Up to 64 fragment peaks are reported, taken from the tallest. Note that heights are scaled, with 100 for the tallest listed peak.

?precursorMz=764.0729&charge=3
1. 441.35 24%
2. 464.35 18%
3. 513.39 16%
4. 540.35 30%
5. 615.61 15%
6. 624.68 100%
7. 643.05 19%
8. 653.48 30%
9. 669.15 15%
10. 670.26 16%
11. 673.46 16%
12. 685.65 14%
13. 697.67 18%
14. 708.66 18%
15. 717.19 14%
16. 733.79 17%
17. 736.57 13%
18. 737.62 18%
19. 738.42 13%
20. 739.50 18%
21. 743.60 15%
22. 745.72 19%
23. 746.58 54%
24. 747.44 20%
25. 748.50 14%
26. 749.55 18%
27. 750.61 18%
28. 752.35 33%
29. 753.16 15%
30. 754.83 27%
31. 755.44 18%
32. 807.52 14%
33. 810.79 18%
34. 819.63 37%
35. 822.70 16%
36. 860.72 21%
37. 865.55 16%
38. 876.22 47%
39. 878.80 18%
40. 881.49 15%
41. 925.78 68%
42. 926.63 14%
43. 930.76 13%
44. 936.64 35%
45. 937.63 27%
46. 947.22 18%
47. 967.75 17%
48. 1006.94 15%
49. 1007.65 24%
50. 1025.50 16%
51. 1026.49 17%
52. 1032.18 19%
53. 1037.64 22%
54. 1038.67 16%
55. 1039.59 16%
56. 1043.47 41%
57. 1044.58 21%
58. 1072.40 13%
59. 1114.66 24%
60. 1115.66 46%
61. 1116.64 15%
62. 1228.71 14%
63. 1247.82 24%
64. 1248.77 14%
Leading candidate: NLQNTNQTEPITGLLLVYMK
Estimated confidence: very strong
Mods: none; Molecular formula: C101H168N26O32S; Theoretical neutral mass: 2289.2039 Da; Explained intensity: 43%; Order taken from the database: N1-L2, Q3-T5, N6-Q7, T8-E9, P10-I11, G13-L15, Y18-K20
Labelled peaks:
441.35 → y3
540.35 → y4
624.68 → y11++
653.48 → y5
739.50 → y13++
819.63 → b15++
860.72 → y15++
876.22 → b16++
925.78 → b17++
936.64 → y8
937.63 → y8 13C
1025.50 → b9-H2O
1026.49 → b9-NH3
1032.18 → y18++
1037.64 → y9
1038.67 → y9 13C
1043.47 → b9
1044.58 → b9 13C
1247.82 → y11
1248.77 → y11 13C

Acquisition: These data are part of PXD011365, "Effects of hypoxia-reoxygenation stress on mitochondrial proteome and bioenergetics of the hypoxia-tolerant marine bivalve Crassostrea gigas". In terms of species, the sample is from Magallana gigas. Conditions of this sample: material: gill mitochondria; extract: phosphoprotein-enriched mitochondrial proteins. Proteolytic enzyme: trypsin. Fragment tolerance: 0.5 m/z.